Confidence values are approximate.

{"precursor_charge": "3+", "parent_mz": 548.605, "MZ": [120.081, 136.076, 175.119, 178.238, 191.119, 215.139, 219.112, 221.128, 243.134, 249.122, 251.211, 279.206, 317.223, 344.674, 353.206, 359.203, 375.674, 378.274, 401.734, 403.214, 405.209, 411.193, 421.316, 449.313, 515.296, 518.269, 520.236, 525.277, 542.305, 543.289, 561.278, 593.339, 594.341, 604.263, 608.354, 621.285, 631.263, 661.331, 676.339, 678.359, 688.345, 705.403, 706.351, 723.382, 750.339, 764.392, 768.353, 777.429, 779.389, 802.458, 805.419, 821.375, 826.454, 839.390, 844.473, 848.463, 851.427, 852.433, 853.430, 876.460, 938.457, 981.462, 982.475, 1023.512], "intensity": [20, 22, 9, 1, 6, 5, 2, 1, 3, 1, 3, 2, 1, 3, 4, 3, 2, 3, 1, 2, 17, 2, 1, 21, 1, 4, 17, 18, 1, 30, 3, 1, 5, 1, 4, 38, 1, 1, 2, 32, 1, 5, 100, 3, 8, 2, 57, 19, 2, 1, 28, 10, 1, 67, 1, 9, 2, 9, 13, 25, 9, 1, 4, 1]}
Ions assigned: 120.081 immonium F, 136.076 immonium Y, 175.119 y1, 191.119 internal AF-CO, 219.112 internal AF, 221.128 internal FT-CO, 249.122 internal FT, 344.674 b6-H2O^2, 359.203 b3, 375.674 y6-H2O^2, 403.214 b7^2, 405.209 y3, 411.193 y7-H2O^2, 515.296 a5, 520.236 y4, 525.277 b5-H2O, 543.289 b5, 604.263 y5-NH3, 621.285 y5, 678.359 a6, 688.345 b6-H2O, 706.351 b6, 750.339 y6-H2O, 768.353 y6, 777.429 a7, 805.419 b7, 821.375 y7-H2O, 839.390 y7, 848.463 a8, 876.460 b8, 938.457 y8
Suggested sequence: RTTPSYVAFTDTER, near certain, 99%
Share of listed intensity explained: 83%
Bond coverage: 9 of 13
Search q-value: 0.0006
Observed mass: 1642.793 Da
Residues the ladder does not order: R1-T3, P4-S5, T12-E13

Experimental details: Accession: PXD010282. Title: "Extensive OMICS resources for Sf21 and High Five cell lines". Organisms in this study: Spodoptera frugiperda and Trichoplusia ni. Recorded for this sample: strain: High Five; material: cells; extract: tryptic peptides, high pH reversed-phase prefractionated; method: MaxQuant Andromeda peak list, HCD FTMS. Protein cleavage by trypsin. These are deconvoluted peaks, so an ion of higher charge, the precursor included, can appear at its 1+ m/z.